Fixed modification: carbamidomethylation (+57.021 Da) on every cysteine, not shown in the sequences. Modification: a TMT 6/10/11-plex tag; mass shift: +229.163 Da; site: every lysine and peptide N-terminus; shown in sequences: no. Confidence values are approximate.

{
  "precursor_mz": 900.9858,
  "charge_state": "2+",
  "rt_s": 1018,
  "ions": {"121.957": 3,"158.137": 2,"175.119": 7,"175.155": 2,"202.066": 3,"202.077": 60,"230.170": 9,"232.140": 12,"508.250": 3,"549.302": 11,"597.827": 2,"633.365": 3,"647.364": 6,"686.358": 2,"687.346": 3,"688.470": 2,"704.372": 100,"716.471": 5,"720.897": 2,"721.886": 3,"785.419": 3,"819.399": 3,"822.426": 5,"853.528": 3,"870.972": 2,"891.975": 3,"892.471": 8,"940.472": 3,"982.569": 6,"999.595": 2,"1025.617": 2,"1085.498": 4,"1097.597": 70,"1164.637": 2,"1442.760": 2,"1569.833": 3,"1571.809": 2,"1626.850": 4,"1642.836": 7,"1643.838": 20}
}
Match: EKHEDPVFEGR (prob. 99%)
Mods: only the fixed ones
Formula: C74[13C]8H127N19[15N]2O24
Bonds covered: 10 of 10
Order taken from the database: none
Fragment annotation: 175.12 y1, 230.17 whole tag, 232.14 y2, 508.25 y4, 549.30 b5++, 597.83 b6++, 647.36 b7++, 686.36 y6-H2O, 687.35 y6-NH3, 688.47 a2, 704.37 y6, 716.47 b2, 720.90 b8++, 721.89 y10++, 785.42 b9++, 819.40 y7, 853.53 b3, 891.98 p-H2O++, 892.47 p-NH3++, 982.57 b4, 1085.50 y9, 1097.60 b5, 1442.76 y10, 1569.83 b9, 1626.85 b10

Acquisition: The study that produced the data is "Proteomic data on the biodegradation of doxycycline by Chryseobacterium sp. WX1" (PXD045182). Material from Chryseobacterium sp. P567 was analysed. The protease used was trypsin. Spectra were acquired by HCD fragmentation; the instrument was Orbitrap Exploris 480.